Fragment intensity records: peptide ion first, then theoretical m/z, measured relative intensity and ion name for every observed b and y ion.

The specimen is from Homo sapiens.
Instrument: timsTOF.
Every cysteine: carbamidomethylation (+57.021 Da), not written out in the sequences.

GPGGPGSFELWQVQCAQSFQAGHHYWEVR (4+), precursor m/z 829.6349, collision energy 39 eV
peak 269.12 / 44 = b4
peak 403.23 / 100 = y3
peak 513.75 / 47 = y7^2
peak 577.78 / 90 = y9^2
peak 589.31 / 70 = y4
peak 715.34 / 87 = y11^2
peak 752.37 / 51 = y5
peak 758.86 / 48 = y12^2
peak 786.34 / 19 = b9
peak 822.89 / 44 = y13^2
peak 858.41 / 99 = y14^2
peak 889.43 / 21 = y6
peak 899.43 / 46 = b10
peak 938.42 / 43 = y15^2
peak 1002.45 / 62 = y16^2
peak 1051.98 / 53 = y17^2
peak 1085.51 / 47 = b11
peak 1209.05 / 34 = y19^2
peak 1213.56 / 31 = b12
peak 1312.63 / 30 = b13

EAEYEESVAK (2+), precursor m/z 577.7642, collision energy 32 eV
peak 218.15 / 35 = y2
peak 330.13 / 60 = b3
peak 404.25 / 59 = y4
peak 493.19 / 39 = b4
peak 533.29 / 96 = y5
peak 662.34 / 100 = y6
peak 825.40 / 64 = y7
peak 838.31 / 26 = b7
peak 954.44 / 79 = y8
peak 1025.48 / 66 = y9

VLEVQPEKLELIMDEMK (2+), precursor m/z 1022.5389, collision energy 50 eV
peak 342.20 / 38 = b3
peak 407.20 / 33 = y3
peak 441.27 / 55 = b4
peak 569.33 / 100 = b5
peak 653.26 / 36 = y5
peak 666.38 / 40 = b6
peak 766.35 / 58 = y6
peak 879.43 / 31 = y7
peak 1008.47 / 26 = y8
peak 1121.56 / 11 = y9
peak 1278.73 / 13 = b11
peak 1391.81 / 13 = b12
peak 1475.75 / 11 = y12

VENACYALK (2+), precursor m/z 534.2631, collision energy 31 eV
peak 229.12 / 51 = b2
peak 260.20 / 41 = y2
peak 343.16 / 74 = b3
peak 494.30 / 57 = y4
peak 654.33 / 51 = y5
peak 725.37 / 100 = y6
peak 737.29 / 37 = b6
peak 808.33 / 59 = b7
peak 839.41 / 67 = y7
peak 968.45 / 35 = y8

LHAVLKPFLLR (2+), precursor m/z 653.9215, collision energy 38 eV
peak 251.15 / 85 = b2
peak 322.19 / 100 = b3
peak 421.26 / 73 = b4
peak 534.34 / 56 = b5
peak 548.36 / 28 = y4
peak 645.41 / 98 = y5
peak 662.43 / 44 = b6
peak 773.50 / 90 = y6
peak 886.59 / 54 = y7
peak 985.66 / 40 = y8
peak 1056.69 / 21 = y9
peak 1193.75 / 28 = y10

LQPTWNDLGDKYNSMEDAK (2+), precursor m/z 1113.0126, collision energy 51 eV
peak 680.29 / 85 = y6
peak 794.33 / 100 = y7
peak 957.40 / 61 = y8
peak 1085.49 / 84 = y9
peak 1268.63 / 68 = b11

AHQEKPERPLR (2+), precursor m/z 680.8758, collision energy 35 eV
peak 337.16 / 32 = b3
peak 385.26 / 63 = y3
peak 541.36 / 50 = y4
peak 594.30 / 100 = b5
peak 767.45 / 73 = y6
peak 820.39 / 97 = b7
peak 895.55 / 26 = y7
peak 1186.63 / 45 = b10

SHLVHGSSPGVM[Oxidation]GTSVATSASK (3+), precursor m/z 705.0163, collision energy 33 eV
peak 305.18 / 67 = y3
peak 392.21 / 17 = y4
peak 529.77 / 70 = b11^2
peak 564.30 / 49 = y6
peak 574.31 / 22 = b5
peak 603.29 / 100 = b12^2
peak 606.30 / 51 = y13^2
peak 654.83 / 59 = y14^2
peak 750.40 / 43 = y8
peak 770.37 / 18 = y17^2
peak 805.40 / 15 = b8
peak 851.45 / 32 = y9
peak 908.47 / 50 = y10
peak 1055.50 / 9 = y11
peak 1058.54 / 36 = b11

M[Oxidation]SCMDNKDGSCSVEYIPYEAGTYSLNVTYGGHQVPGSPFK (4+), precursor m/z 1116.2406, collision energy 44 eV
peak 395.11 / 54 = b3
peak 632.34 / 38 = y6
peak 794.40 / 48 = y15^2
peak 809.29 / 80 = b14^2
peak 890.82 / 98 = b15^2
peak 947.36 / 43 = b16^2
peak 998.34 / 34 = b8
peak 1053.55 / 54 = y10
peak 1141.94 / 68 = b19^2
peak 1285.12 / 96 = y24^2
peak 1338.02 / 9 = b23^2
peak 1341.66 / 100 = y25^2
peak 1374.68 / 9 = y13

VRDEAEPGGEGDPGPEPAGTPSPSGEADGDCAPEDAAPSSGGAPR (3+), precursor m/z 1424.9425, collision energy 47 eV
peak 571.28 / 44 = b5
peak 728.37 / 12 = y8
peak 845.37 / 78 = b17^2
peak 1177.99 / 100 = y25^2
peak 1212.51 / 93 = b12
peak 1442.63 / 66 = y15
peak 1592.68 / 10 = b16
peak 1617.18 / 58 = y35^2
peak 1644.68 / 51 = b34^2